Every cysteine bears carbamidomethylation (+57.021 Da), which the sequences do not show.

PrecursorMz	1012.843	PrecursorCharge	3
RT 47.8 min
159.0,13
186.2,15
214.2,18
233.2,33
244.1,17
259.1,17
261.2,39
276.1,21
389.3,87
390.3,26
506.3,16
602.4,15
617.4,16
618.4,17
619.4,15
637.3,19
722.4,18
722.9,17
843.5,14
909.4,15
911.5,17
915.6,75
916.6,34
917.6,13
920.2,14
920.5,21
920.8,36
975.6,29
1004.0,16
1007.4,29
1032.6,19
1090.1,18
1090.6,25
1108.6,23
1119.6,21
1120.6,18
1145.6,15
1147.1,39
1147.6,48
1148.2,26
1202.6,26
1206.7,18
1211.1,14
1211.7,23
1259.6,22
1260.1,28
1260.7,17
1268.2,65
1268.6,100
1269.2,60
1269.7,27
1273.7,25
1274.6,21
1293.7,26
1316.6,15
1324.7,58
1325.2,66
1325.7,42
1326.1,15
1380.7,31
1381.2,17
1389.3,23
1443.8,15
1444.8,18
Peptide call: LFQINQDDLETYLGIKDDPSLENEVK
ID confidence: 98%
PTMs: none
Calculated monoisotopic mass: 3035.4975 Da
Matched intensity: 35%
Cleavages seen: 12 of 25
Protein's organism: Nitrosopumilus maritimus
Peak assignments: 618.4 -> y5, 915.6 -> y8, 1145.6 -> y10, 1273.7 -> y11, 637.3 -> y11++, 1443.8 -> y13, 722.4 -> y13++, 975.6 -> y17++, 1147.1 -> y20++, 1211.1 -> y21++, 1268.2 -> y22++, 1324.7 -> y23++, 261.2 -> b2, 389.3 -> b3, 1004.0 -> b17++, 233.2 -> a2, 390.3 -> b3 isotope, 916.6 -> y8 isotope

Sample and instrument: Sample organism: Nitrosopumilus maritimus SCM1. Sample details: strain: SCM1; material: whole cells; medium: trace metal clean medium with 1 mM ammonia. Proteins were digested with trypsin. Spectrometer: Orbitrap Fusion. MS2 resolution: low (0.5 m/z tolerance).